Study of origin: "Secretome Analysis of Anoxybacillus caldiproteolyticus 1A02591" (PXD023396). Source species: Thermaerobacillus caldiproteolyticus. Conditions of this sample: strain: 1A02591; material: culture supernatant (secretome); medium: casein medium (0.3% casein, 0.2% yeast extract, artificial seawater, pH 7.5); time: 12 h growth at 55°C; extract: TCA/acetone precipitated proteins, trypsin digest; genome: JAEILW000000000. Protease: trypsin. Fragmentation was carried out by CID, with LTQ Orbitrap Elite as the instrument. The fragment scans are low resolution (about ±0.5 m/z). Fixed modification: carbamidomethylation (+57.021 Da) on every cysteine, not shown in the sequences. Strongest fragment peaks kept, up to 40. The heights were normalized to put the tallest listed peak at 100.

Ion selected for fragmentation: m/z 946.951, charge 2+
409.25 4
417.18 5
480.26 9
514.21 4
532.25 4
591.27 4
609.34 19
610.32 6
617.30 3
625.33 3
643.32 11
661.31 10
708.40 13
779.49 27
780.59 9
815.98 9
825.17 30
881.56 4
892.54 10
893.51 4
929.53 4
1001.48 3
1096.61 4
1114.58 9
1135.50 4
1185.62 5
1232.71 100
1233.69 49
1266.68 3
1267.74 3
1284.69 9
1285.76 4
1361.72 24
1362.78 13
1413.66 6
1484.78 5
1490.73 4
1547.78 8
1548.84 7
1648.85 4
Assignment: MLTGEEPNEIAVEAFDK
How sure: 99%
Mods: none | Molecular formula: C82H129N19O30S | Monoisotopic mass: 1891.8873 Da | Explained intensity: 96% | Source protein: Citrate synthase (HNR31_000537, A0A7V9Z4C9) | Organism: Thermaerobacillus caldiproteolyticus | Observed mass: 1891.887 Da | Stretches of unproven order: N8-E9, F15-K17
What each peak is: {"y3 +FDK": 409.25, "y4 +A": 480.26, "y5 +E": 609.34, "y6 +V": 708.40, "y7 +A": 779.49, "y8 +I": 892.54, "y10 +NE": 1135.50, "y11 +P": 1232.71, "y12 +E": 1361.72, "y13 +E": 1490.73, "y14 +G": 1547.78, "y15 +T": 1648.85, "y15(2+)": 825.17, "y16(2+) +L": 881.56, "b5": 532.25, "b6 +E": 661.31, "b9 +PNE": 1001.48, "b10 +I": 1114.58, "b11 +A": 1185.62, "b12 +V": 1284.69, "b13 +E": 1413.66, "b14 +A": 1484.78, "y5-H2O": 591.27, "y15-H2O(2+)": 815.98, "b5-H2O": 514.21, "b6-H2O": 643.32, "b10-H2O": 1096.61, "b12-H2O": 1266.68, "y5 13C": 610.32, "y7 13C": 780.59, "y8 13C": 893.51, "y11 13C": 1233.69, "b12 13C": 1285.76, "y12 13C": 1362.78, "y14 13C": 1548.84}